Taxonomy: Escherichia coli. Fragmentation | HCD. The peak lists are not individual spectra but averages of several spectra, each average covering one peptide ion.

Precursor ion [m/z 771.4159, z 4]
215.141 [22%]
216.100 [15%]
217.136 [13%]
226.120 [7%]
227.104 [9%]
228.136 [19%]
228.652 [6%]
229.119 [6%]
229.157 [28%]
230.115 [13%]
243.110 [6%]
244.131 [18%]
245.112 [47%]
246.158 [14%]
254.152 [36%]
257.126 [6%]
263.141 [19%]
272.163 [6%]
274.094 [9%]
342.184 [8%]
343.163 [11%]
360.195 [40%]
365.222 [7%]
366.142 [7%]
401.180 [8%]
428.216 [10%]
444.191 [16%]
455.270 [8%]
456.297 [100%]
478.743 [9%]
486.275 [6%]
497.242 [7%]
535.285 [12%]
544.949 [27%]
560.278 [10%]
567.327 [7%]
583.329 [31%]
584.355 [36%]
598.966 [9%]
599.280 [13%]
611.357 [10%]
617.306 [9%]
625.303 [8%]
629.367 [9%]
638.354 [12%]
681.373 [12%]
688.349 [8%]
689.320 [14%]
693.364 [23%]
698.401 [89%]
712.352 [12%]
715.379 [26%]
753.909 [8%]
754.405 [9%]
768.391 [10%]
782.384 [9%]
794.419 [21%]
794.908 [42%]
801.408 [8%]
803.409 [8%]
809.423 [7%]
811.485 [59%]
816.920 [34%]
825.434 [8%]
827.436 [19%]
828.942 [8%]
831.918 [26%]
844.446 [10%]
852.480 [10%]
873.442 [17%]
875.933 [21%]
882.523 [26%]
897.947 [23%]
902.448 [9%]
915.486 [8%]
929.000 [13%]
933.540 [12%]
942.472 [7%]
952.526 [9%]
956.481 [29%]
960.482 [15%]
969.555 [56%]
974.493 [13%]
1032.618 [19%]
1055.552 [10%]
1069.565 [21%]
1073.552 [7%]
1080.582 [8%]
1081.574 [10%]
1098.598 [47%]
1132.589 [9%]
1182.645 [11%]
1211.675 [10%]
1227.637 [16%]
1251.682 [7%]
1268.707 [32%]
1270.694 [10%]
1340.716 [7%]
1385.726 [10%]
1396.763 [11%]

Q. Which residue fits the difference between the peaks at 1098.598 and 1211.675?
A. The residue matching the gap of 113.077 is leucine or isoleucine (L/I), residue mass 113.084.

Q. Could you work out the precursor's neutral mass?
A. By the relation M = (m/z − 1.00728) × 4, M is 3081.634 Da.

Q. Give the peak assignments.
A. y2 (246.16); y4 (456.30); y4²⁺ (228.65); y5 (584.36); y6 (698.40); y7 (811.49); y8 (882.52); y9 (969.56); y10 (1098.60); y11 (1211.68); y12 (1268.71); y13 (1396.76); b3 (272.16); b6 (629.37); b9 (960.48); b10 (1073.55); y5-NH3 (567.33); y6-NH3 (681.37); y9-NH3 (952.53); y10-H2O (1080.58); y10-NH3 (1081.57); y12-NH3 (1251.68); y14-H2O²⁺ (753.91); y14-NH3²⁺ (754.41); b3-H2O (254.15); b6-H2O (611.36); b9-H2O (942.47); b10-H2O (1055.55); b13-H2O (1340.72); int SQQG (401.18); int QGLE (428.22); int PFISD (560.28); int PFISDE (689.32)

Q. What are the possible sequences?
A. ASLPFISDELATLISQQGLESALNQPLAR
ID confidence: secure, 99%